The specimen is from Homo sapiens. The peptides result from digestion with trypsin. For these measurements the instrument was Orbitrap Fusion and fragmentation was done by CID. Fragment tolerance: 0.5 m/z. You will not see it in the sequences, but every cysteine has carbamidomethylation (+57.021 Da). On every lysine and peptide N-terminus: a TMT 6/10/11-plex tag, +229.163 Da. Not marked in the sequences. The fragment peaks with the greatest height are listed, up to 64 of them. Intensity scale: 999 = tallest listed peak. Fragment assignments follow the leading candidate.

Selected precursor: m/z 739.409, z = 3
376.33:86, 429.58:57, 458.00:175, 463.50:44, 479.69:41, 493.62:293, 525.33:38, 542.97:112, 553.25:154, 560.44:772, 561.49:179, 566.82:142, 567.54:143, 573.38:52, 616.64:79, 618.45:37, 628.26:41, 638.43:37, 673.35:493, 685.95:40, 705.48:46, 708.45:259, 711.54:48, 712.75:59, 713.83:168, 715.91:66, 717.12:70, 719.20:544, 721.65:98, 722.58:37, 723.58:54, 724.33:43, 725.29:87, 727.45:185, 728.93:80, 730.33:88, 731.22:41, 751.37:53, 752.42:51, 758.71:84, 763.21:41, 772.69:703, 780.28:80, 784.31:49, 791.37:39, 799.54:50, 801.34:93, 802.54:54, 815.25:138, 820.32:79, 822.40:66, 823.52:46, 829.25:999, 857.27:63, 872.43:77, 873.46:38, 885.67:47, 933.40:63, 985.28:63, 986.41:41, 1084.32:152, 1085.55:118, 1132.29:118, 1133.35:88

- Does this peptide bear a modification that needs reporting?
  The answer is no.

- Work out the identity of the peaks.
  376.33: y1 +K | 560.44: y3 +PS | 673.35: y4 +L | 801.34: y5 +Q | 872.43: y6 +A | 1084.32: y8 +PD | 542.97: y8 2+ | 822.40: y13 2+ | 573.38: b3 +LTE | 857.27: b5 +FH | 458.00: b6 2+ +G | 985.28: b7 +A | 566.82: b8 2+ +F | 708.45: b11 2+ +PDA | 772.69: b12 2+ +Q | 829.25: b13 2+ +L | 561.49: y3 isotope | 802.54: y5 isotope | 873.46: y6 isotope | 986.41: b7 isotope

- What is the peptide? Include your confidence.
  LTEFHGAFPDAQLPSK (very high, 99%)